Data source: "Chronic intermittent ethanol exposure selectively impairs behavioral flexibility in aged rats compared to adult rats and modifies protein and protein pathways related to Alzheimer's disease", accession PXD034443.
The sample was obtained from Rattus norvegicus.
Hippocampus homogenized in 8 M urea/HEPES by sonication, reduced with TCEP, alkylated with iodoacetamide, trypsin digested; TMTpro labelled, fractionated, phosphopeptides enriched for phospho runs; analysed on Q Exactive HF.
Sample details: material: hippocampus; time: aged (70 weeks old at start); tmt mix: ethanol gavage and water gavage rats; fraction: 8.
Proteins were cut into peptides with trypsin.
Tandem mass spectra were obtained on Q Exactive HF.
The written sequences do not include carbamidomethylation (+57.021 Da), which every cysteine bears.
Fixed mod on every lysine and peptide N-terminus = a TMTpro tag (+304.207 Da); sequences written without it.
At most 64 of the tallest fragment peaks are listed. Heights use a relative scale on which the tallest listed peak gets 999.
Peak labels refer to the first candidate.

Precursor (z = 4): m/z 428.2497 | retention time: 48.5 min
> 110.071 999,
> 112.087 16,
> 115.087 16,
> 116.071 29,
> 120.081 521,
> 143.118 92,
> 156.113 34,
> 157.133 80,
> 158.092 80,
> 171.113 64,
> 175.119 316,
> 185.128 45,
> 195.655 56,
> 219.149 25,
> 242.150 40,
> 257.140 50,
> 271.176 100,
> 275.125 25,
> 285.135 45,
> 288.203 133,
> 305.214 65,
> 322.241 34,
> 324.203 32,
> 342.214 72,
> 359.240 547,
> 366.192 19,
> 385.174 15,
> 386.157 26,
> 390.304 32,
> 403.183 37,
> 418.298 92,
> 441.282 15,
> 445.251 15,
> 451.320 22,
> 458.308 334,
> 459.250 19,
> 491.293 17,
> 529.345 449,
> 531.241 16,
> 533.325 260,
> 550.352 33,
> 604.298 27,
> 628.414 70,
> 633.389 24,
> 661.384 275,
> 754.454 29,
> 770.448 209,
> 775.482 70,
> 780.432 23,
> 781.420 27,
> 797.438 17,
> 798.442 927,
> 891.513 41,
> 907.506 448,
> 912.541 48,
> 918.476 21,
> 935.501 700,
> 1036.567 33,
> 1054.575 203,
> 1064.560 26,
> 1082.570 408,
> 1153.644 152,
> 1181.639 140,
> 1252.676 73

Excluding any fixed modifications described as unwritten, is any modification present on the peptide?
None.

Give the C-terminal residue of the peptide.
Arginine, R.

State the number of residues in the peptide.
Residue count: 12.

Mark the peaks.
175.119 (y1 +R), 288.203 (y2 +L), 359.240 (y3 +A), 458.308 (y4 +V), 529.345 (y5 +A), 628.414 (y6 +V), 775.482 (y7 +F), 912.541 (y8 +H), 418.298 (b1 +I), 533.325 (b2 +D), 661.384 (b3 +Q), 798.442 (b4 +H), 935.501 (b5 +H), 1082.570 (b6 +F), 1181.639 (b7 +V), 1252.676 (b8 +A), 158.092 (y1-NH3), 271.176 (y2-NH3), 342.214 (y3-NH3), 441.282 (y4-NH3), 780.432 (b4-H2O), 781.420 (b4-NH3), 918.476 (b5-NH3), 459.250 (b5-H2O^2+), 1064.560 (b6-H2O), 390.304 (a1), 633.389 (a3), 770.448 (a4), 907.506 (a5), 1054.575 (a6), 1153.644 (a7), 143.118 (internal VA-CO), 157.133 (internal AL-CO), 171.113 (internal VA), 185.128 (internal AL), 242.150 (internal AVA), 257.140 (internal HF-CO), 275.125 (internal HH), 285.135 (internal HF), 403.183 (internal QHH), 110.071 (imm(H)), 112.087 (imm(R-NH3)), 120.081 (imm(F)), 305.214 (whole tag)

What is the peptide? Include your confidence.
IDQHHFVAVALR
Probability correct: 99%